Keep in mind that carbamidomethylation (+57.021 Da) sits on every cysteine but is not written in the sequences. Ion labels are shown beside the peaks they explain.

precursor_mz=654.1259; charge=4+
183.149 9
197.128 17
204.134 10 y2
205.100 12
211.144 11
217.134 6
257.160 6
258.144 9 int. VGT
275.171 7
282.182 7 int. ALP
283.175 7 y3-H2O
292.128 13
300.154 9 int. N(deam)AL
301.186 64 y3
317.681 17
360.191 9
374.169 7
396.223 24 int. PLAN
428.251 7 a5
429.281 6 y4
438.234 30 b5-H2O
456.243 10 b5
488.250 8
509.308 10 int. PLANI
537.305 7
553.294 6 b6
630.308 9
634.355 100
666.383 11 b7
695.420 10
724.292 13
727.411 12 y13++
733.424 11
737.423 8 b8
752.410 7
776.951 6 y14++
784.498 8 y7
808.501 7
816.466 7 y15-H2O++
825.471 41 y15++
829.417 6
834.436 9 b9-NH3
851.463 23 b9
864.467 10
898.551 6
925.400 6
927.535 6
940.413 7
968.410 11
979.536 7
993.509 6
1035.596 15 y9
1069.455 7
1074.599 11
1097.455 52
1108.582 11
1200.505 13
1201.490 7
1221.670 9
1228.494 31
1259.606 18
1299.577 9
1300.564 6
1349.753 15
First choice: VGN(deam)ALPLANIPVGTFIHNIELKPGK (prob. 0.95)
Modified residues: deamidation on N3 | Chemical formula: C121H197N31O33 | Mass error: +2.1 ppm | Matched intensity: 38% | Backbone bonds with an ion: 13 of 24 | Species: Streptococcus mutans | Precursor neutral mass: 2612.474 Da

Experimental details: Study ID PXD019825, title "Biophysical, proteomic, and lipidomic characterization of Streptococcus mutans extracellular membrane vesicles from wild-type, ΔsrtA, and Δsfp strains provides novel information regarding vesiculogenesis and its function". The sample comes from Streptococcus mutans serotype C. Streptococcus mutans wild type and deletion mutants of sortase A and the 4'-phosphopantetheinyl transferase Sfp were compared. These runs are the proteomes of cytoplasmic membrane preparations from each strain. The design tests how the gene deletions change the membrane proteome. Recorded for this sample: material: cytoplasmic membrane; medium: Terleckyj defined medium; genotype: sfp deletion. Protease used: trypsin. The measurements were made on Q Exactive HF.